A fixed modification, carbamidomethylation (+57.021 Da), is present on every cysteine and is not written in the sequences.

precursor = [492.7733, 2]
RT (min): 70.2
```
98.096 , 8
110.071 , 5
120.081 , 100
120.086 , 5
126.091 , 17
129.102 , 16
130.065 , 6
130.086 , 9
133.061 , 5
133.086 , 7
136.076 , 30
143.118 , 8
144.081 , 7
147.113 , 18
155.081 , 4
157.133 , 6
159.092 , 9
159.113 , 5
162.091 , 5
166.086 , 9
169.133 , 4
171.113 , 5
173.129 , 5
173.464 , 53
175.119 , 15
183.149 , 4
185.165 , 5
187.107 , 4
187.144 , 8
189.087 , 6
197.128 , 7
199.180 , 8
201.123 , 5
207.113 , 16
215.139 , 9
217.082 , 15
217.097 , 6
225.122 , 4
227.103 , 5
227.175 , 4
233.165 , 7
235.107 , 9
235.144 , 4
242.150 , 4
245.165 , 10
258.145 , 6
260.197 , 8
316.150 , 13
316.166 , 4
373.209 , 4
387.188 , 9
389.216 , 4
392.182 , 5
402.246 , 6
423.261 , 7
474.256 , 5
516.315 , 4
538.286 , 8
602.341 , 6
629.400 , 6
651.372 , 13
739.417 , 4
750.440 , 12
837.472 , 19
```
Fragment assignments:
147.11,y(1) +K
260.20,y(2) +L
423.26,y(3) +Y
538.29,y(4) +D
651.37,y(5) +L
750.44,y(6) +V
837.47,y(7) +S
235.11,b(2) +FS
129.10,y(1)-H2O
130.09,y(1)-NH3
217.10,b(2)-H2O
316.17,b(3)-H2O
207.11,a(2)
159.11,int SV-CO
187.11,int SV
392.18,int LDY
120.08,Imm-F
136.08,Imm-Y
Ranking:
  FSVLDYLK: near certain
Mods: none | Monoisotopic mass: 983.5328 Da | Intensity explained: 45% | Bond coverage: 7 of 7 | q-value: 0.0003 | Order not fixed by the main ion series: none

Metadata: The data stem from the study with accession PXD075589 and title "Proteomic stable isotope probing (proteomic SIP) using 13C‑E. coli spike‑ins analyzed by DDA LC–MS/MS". The sample: organism: mouse gut microbiome with Escherichia coli spike-in; material: feces peptides spiked with E. coli peptides; treatment: 13C-labeled E. coli peptide spike-in; dose: 2 atom% 13C. Protease for the digest: trypsin. Instrument: Orbitrap Fusion, HCD.